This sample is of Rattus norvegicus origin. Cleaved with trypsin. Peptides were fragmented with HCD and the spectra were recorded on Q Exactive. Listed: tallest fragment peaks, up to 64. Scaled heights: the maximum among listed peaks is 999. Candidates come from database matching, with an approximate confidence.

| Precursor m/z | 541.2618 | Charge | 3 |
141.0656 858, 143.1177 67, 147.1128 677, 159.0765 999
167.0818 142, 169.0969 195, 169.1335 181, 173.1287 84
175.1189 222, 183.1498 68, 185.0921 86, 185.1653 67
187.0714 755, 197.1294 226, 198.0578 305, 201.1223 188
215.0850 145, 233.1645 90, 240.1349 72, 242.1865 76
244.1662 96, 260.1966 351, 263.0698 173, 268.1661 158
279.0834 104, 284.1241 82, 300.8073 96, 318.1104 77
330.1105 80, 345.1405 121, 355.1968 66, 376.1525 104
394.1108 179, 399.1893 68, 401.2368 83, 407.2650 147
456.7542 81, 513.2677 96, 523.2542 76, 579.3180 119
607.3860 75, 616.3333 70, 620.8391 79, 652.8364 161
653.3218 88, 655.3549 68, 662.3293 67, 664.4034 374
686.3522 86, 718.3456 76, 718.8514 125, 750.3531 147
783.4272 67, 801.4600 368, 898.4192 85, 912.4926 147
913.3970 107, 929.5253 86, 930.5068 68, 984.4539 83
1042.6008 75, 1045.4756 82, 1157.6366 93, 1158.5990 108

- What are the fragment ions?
  y1 (147.11) | y2 (260.20) | y3 (407.27) | y5 (607.39) | y6 (664.40) | y7 (801.46) | y7^2 (401.24) | y8 (929.53) | y9 (1042.60) | y10 (1157.64) | y10^2 (579.32) | y11^2 (652.84) | b2 (187.07) | b3 (318.11) | y2-H2O (242.19) | y8-NH3 (912.49) | y8-NH3^2 (456.75) | y11-CH4SO^2 (620.84) | a2 (159.08) | internal SL-CO (173.13) | internal SL (201.12) | internal M[+15.9949]D (263.07) | internal MM[+15.9949] (279.08) | internal M[+15.9949]DL (376.15) | internal MM[+15.9949]D (394.11)

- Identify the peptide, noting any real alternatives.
  - GEMM[+15.9949]DLQHGSLFLK [99%]

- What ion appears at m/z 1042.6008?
  m/z 1042.6008 is labelled y9, which refers to the last 9 residues (LQHGSLFLK), charge 1+.

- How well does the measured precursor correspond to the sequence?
  Calc. m/z 541.2619, error -0.3 ppm.

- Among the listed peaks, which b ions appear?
  b2 and b3.

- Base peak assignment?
  At m/z 159.0765: a2, corresponding to the first 2 residues (GE), charge 1+, minus CO.